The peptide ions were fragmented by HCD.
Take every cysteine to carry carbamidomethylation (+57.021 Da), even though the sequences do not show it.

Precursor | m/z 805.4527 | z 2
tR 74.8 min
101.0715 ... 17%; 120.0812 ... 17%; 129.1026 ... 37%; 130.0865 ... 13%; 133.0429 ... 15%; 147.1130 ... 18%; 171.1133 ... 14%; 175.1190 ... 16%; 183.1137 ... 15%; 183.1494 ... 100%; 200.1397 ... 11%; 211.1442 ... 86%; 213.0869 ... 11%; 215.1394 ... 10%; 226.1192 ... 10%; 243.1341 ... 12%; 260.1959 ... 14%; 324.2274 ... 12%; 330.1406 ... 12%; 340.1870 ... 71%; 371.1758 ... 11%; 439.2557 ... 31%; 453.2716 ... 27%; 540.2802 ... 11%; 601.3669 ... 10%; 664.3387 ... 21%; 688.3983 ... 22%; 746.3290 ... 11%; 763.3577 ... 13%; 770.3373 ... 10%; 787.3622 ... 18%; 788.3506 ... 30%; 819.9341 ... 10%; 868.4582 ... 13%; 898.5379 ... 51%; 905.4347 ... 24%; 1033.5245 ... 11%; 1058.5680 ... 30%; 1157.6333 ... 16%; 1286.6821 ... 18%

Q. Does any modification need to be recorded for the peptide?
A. Nope.

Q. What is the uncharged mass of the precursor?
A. Take the m/z, subtract 1.00728, multiply what remains by 2, and you get 1608.891 Da.

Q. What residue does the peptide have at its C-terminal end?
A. Lysine, written K.

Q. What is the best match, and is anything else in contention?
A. IPIEVCPISNQVLK
Conf.: very strong

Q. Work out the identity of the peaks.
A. 101.0715: imm(Q), 129.1026: y1-H2O+, 130.0865: y1-NH3+, 133.0429: imm(C(cam)), 147.1130: y1+, 183.1494: a2+, 211.1442: b2+, 215.1394: internal-IE-CO, 243.1341: internal-IE, 260.1959: y2+, 324.2274: b3+, 330.1406: internal-SNQ, 340.1870: internal-PIE, 371.1758: internal-CPI, 439.2557: internal-PIEV, 453.2716: b4+, 540.2802: internal-PISNQ, 601.3669: y5+, 688.3983: y6+, 898.5379: y8+, 1058.5680: y9+, 1157.6333: y10+, 1286.6821: y11+